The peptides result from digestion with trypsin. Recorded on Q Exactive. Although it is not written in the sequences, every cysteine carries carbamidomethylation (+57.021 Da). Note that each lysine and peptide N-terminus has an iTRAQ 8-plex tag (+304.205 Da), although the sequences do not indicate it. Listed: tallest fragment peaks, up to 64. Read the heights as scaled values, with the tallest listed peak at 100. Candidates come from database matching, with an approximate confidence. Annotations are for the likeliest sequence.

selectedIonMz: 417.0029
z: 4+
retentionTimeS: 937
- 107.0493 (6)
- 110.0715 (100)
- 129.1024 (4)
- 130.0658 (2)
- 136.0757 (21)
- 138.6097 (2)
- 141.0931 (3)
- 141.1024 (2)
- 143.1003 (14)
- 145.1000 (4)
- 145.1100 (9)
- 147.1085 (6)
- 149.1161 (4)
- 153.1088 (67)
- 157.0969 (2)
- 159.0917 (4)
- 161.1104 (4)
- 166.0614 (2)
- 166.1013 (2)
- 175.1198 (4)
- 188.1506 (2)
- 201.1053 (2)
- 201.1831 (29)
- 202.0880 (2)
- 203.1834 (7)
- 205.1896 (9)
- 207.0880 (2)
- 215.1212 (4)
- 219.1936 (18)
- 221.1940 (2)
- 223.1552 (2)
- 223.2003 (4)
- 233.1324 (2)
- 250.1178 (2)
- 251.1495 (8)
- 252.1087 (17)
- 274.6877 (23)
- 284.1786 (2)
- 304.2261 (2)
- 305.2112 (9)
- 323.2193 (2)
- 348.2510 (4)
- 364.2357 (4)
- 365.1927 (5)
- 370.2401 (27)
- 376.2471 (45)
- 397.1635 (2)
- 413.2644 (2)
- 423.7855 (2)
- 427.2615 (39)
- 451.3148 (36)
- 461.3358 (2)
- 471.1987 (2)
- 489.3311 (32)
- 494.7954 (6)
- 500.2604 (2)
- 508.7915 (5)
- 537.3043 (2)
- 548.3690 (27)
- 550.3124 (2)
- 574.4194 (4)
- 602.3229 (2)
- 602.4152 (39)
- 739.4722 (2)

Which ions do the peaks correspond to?
y1 +K (451.3148); y2 +P (548.3690); y2^2 (274.6877); b1 +A (376.2471); b2 +I (489.3311); b3 +I (602.4152); b4 +H (739.4722); b4^2 (370.2401); b5^2 +N (427.2615); b6^2 +Y (508.7915); b7-H2O^2 (550.3124); a1 (348.2510); a2 (461.3358); a3 (574.4194); IH-CO internal (223.1552); IH internal (251.1495); HN internal (252.1087); IHN internal (365.1927); immonium H (110.0715); immonium Y (136.0757); cleaved tag (305.2112)

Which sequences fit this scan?
#1 AIIHNYTPK - 99%

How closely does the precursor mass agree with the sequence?
Taking 417.0041 as the calculated m/z, the error equals -2.8 ppm.

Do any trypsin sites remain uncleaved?
None present.

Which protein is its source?
Putative complement component c3 (C3.2, A0A3T0QHP5), residues 591 to 599; the same sequence is also encoded elsewhere (other genes: 1).